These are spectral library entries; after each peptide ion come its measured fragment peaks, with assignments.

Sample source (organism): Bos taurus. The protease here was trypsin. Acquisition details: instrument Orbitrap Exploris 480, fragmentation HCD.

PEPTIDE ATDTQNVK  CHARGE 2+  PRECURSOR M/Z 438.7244
201.123 | 999
129.102 | 679 "y1-18"
705.360 | 622
145.097 | 618 "a2"
173.092 | 355 "b2"
590.333 | 347
147.076 | 241
130.050 | 229
147.113 | 205 "y1"
217.082 | 201
127.086 | 191
201.087 | 178
806.408 | 167
704.357 | 162 "y6"
589.330 | 148 "y5"
229.118 | 147
155.081 | 142 "b2-18"
545.256 | 142
110.060 | 118
417.161 | 118
687.349 | 113
130.086 | 109 "y1-17"
360.224 | 107 "y3"
175.119 | 102
189.087 | 99
527.246 | 99
199.071 | 97
460.185 | 97
459.181 | 84 "internal DTQN"
381.605 | 80
183.112 | 76
129.066 | 69
489.285 | 69
110.071 | 66
559.255 | 66
472.258 | 62
246.181 | 62 "y2"
316.114 | 61
171.076 | 59
394.703 | 59
Estimated confidence: 0.99

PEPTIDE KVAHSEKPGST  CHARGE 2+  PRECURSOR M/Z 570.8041
244.165 | 999
412.255 | 623
129.102 | 471
110.071 | 200 "imm H"
450.246 | 181
474.201 | 161
169.097 | 152
256.128 | 148
705.342 | 122 "y7"
226.155 | 114
327.167 | 108
209.103 | 105
147.113 | 103
361.172 | 103 "y4"
175.119 | 93
553.273 | 92
421.703 | 88 "y8(2+)"
526.198 | 81
414.171 | 78
520.281 | 77
511.193 | 75
235.047 | 74
115.086 | 70
913.441 | 70 "y9"
502.185 | 70
156.077 | 65
457.220 | 65 "y9(2+)"
239.105 | 65
136.076 | 63
527.213 | 57
842.403 | 57 "y8"
141.102 | 55
542.314 | 55
244.180 | 53
506.754 | 52 "y10(2+)"
489.264 | 48 "y5"
159.077 | 47
315.202 | 47
780.440 | 46 "b7"
147.076 | 43
Estimated confidence: 0.99

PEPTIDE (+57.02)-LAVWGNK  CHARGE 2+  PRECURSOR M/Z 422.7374
143.118 | 999 "a1"
129.102 | 232 "y1-18"
504.256 | 226 "y4"
214.155 | 203 "a2"
673.403 | 196
561.361 | 194
175.119 | 189
120.081 | 188
141.102 | 172
675.449 | 162
473.290 | 158
318.177 | 145 "y3"
544.320 | 138
159.091 | 138 "imm W"
603.324 | 135 "y5"
472.287 | 132
674.361 | 128 "y6"
822.520 | 125
147.113 | 122 "y1"
197.128 | 117
136.076 | 116
169.097 | 116
173.128 | 114
110.071 | 110
171.113 | 110 "b1"
560.359 | 108
240.134 | 107
744.443 | 105
242.150 | 104 "b2"
183.149 | 103
448.277 | 92
357.607 | 80
130.086 | 77 "y1-17"
572.360 | 76
447.275 | 76
674.443 | 76
261.156 | 71 "y2"
185.165 | 66
272.174 | 62
632.350 | 59
Estimated confidence: 0.85